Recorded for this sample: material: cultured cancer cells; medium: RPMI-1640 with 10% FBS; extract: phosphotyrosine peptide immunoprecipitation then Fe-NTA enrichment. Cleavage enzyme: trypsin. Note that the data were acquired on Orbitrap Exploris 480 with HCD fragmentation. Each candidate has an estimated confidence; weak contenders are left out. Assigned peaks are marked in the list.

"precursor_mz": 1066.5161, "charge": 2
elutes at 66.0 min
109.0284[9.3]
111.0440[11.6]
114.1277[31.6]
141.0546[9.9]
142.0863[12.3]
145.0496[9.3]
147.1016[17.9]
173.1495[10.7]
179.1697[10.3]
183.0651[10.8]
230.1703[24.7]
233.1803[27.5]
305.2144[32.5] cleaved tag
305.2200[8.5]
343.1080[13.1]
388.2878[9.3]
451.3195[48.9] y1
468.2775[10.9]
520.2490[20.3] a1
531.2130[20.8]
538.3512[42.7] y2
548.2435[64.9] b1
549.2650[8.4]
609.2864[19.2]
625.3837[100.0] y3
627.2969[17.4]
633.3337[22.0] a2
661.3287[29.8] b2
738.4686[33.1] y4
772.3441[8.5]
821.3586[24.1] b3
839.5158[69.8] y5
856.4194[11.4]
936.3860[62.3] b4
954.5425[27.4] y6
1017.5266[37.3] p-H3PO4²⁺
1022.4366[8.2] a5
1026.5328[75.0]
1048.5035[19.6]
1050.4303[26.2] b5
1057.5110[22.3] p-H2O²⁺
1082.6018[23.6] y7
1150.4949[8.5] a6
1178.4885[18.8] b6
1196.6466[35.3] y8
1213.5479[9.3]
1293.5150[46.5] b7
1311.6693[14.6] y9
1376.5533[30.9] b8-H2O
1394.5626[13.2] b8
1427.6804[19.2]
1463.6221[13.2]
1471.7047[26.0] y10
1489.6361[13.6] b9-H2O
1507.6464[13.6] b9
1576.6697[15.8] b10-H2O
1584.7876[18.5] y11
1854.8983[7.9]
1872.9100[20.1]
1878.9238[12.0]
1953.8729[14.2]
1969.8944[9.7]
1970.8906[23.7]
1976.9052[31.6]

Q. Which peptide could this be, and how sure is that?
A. [TMTpro]-Y[Phospho]IC[Carbamidomethyl]DNQDTISSK[TMTpro] [99%]

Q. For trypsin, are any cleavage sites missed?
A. No missed sites.

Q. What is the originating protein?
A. Albumin (ALB, P02769, Bos taurus), residues 286 to 297.